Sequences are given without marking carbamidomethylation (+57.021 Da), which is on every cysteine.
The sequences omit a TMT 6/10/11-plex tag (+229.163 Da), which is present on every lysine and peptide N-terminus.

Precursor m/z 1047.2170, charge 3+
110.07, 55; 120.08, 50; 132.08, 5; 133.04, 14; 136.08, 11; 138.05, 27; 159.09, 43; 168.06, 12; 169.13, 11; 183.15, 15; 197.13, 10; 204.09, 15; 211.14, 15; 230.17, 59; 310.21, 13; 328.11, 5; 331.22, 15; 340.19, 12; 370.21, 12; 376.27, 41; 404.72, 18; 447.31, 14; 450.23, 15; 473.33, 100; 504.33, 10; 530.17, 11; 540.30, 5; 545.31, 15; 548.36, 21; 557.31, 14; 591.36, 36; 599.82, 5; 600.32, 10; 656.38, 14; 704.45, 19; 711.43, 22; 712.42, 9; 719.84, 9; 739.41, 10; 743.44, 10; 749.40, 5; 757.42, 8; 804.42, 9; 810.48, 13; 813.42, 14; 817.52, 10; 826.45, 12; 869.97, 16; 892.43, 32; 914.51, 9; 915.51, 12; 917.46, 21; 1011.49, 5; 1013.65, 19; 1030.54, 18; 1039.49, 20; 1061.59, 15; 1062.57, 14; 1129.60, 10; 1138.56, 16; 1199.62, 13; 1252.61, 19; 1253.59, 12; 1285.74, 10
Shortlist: {"TVDMTDFVNWATSLNDSPVLISQK": "very high, 99%"}
Molecular formula: C134[13C]8H225N31[15N]2O44S
Calculated monoisotopic mass: 3138.6313 Da
Share of listed intensity explained: 38%
Bond coverage: 12 of 23
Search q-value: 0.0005
Source protein: Complement component C9 (C9, A0ABI8A5A3)
Residues: 454-477
Observed mass: 3138.629 Da
Residues whose order the peaks leave open: V2-D3, M4-D6, W10-S17, P18-V19
Peak labels: 120.08 imm. F; 159.09 imm. W; 230.17 intact tag; 310.21 internal-PVL; 331.22 b1; 376.27 y1; 504.33 y2; 545.31 b3; 591.36 y3; 656.38 y10-18^2; 704.45 y4; 817.52 y5; 892.43 b6; 1013.65 y7; 1039.49 b7; 1138.56 b8; 1252.61 b9
Likely also present: TPEVTCLVVDLGPDDSDVQITWFVDNTQVYTAK [z=4] - 447.31 y2; 548.36 y3; 557.31 b3; 711.43 y4; 757.42 b5; 810.48 y5; 917.46 b6; 1030.54 b7

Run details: The biological material was derived from Felis catus. Experimental condition: material: serum. Protease used: trypsin. Data acquired on Q Exactive.